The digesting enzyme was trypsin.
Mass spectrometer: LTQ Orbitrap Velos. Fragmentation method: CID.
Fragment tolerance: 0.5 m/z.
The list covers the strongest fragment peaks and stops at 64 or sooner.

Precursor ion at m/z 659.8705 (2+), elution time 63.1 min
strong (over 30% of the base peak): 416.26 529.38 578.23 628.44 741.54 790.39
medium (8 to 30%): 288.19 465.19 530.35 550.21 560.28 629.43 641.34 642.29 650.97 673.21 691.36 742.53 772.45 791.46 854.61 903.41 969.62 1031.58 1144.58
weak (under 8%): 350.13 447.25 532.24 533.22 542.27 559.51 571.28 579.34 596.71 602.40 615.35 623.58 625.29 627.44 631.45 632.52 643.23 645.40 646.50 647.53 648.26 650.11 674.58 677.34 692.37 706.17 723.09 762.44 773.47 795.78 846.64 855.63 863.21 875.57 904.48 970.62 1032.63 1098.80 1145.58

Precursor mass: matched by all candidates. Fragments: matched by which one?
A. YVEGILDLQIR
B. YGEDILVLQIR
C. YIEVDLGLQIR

(B)
b and y ions matched: 8 for A, 17 for B and 9 for C.

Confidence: 0.99
Fragment assignments: y2 288.19, y3 416.26, y4 529.38, y5 628.44, y6 741.54, y7 854.61, y8 969.62, y9 1098.80, b3 350.13, b4 465.19, b5 578.23, b6 691.36, b7 790.39, b8 903.41, b9 1031.58, b10 1144.58, b4-H2O 447.25, b5-H2O 560.28, b7-H2O 772.45, a7 762.44, y9++ or a5 550.21, precursor-H2O++ 650.97, y4 isotope 530.35, b5 isotope 579.34, y5 isotope 629.43, b6 isotope 692.37, y6 isotope 742.53, b7-H2O isotope 773.47, b7 isotope 791.46, y7 isotope 855.63, b8 isotope 904.48, y8 isotope 970.62, b9 isotope 1032.63, b10 isotope 1145.58